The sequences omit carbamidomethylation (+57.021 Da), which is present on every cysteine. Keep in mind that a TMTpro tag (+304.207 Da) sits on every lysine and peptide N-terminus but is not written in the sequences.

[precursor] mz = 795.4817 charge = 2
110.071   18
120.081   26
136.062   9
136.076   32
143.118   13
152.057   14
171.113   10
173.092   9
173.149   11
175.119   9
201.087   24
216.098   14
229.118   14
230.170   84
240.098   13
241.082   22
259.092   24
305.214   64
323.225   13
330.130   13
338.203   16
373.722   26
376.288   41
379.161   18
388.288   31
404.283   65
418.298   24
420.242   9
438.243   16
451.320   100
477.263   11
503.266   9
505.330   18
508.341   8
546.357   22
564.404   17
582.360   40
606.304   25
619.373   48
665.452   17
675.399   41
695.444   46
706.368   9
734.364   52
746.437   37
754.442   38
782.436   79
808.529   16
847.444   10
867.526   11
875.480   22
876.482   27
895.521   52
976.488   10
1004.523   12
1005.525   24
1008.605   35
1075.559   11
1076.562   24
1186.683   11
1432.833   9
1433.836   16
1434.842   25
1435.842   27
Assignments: {"Y immonium": 136.076, "cleaved tag": 305.214, "a(1)": 376.288, "internal-TNY": 379.161, "b(1)": 404.283, "y(1)": 451.320, "b(2)": 505.330, "y(2)": 582.360, "b(3)": 619.373, "y(3)": 695.444, "a(4)": 754.442, "b(4)": 782.436, "y(4)": 808.529, "a(5)": 867.526, "b(5)": 895.521, "b(6)": 1008.605, "y(7)": 1186.683}
Ranking: {"VTNYILMK": "99%"}
Formula: C61[13C]14H126N12[15N]4O18S
Theoretical neutral mass: 1588.9508 Da
Share of listed intensity explained: 43%
Backbone bonds with an ion: 7 of 7
Protein match: RNA-binding protein 20 (RBM20, Q5T481)
Residues: 545-552
Protein's organism: Homo sapiens
Residues the ladder does not order: none

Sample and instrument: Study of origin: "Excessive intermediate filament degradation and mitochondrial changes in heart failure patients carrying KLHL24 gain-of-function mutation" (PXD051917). Origin (species): Homo sapiens. The peptides result from digestion with trypsin. The instrument in this experiment was Orbitrap Exploris 480; ions were fragmented by HCD.